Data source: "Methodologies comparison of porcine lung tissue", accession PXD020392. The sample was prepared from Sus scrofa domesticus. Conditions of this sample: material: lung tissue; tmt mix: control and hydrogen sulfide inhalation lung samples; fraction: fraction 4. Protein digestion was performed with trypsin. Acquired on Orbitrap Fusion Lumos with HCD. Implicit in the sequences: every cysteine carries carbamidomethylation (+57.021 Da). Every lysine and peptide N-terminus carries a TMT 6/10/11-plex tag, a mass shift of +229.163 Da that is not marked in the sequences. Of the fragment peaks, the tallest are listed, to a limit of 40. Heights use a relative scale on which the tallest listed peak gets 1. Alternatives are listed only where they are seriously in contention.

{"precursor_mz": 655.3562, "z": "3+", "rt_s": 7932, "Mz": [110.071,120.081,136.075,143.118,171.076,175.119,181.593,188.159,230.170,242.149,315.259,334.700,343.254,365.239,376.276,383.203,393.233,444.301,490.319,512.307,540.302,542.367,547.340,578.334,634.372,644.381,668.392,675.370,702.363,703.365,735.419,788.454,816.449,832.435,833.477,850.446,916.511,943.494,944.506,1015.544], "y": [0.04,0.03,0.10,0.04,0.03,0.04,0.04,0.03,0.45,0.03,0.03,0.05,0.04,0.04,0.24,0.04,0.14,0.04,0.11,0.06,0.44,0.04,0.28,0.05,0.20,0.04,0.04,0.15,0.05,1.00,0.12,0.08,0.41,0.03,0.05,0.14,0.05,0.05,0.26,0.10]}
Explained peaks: 376.276 -> y1 +K, 490.319 -> y2 +N, 547.340 -> y3 +G, 634.372 -> y4 +S, 735.419 -> y5 +T, 850.446 -> y6 +D, 393.233 -> b1 +Y, 540.302 -> b2 +F, 703.365 -> b3 +Y, 816.449 -> b4 +I, 944.506 -> b5 +Q, 1015.544 -> b6 +A, 832.435 -> y6-H2O, 365.239 -> a1, 512.307 -> a2, 675.370 -> a3, 788.454 -> a4, 916.511 -> a5, 242.149 -> IQ internal, 120.081 -> imm(F), 136.075 -> imm(Y), 230.170 -> whole tag
Putative peptide: YFYIQAVDTSGNK, 0.99
Chemical formula: C85[13C]8H140N18[15N]2O26; Bonds covered: 12 of 12; Neutral mass: 1963.047 Da; Order not fixed by the main ion series: none